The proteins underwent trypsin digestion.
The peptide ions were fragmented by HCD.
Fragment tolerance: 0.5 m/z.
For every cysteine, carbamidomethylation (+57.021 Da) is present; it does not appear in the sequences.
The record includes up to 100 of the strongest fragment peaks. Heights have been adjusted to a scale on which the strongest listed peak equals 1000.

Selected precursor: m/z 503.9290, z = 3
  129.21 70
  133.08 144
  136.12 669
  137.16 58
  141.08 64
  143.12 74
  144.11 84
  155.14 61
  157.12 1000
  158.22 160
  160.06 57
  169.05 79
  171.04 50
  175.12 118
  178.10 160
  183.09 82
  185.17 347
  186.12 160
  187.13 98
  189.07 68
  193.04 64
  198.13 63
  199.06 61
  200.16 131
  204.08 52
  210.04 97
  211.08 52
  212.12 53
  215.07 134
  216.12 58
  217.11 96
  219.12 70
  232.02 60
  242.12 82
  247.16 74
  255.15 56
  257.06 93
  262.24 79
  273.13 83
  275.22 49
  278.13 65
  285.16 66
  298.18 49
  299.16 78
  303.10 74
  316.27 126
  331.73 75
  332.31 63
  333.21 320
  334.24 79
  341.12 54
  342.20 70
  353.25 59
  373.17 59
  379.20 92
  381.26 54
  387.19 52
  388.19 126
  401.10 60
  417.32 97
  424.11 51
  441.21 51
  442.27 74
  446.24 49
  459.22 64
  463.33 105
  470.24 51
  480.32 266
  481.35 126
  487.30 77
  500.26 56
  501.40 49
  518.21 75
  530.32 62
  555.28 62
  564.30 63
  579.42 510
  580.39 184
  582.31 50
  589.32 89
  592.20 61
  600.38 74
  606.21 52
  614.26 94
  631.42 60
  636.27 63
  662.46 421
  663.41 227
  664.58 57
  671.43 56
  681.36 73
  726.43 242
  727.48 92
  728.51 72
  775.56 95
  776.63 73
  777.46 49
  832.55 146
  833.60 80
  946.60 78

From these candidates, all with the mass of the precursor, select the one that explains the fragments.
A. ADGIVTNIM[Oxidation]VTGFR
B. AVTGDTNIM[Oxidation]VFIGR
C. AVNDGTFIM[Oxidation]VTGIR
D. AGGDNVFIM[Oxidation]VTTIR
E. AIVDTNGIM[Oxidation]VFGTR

Answer: E

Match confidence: 99%
Annotated peaks: y1-18 or a2 157.12, y1 175.12, b2 185.17, y3-17 316.27, y3 333.21, b4-18 381.26, y4-17 463.33, y4 480.32, b5 500.26, y5 579.42, y5 13C 580.39, b11^2 589.32, b6 or y11^2 614.26, b7 671.43, y6 726.43, y6 13C 727.48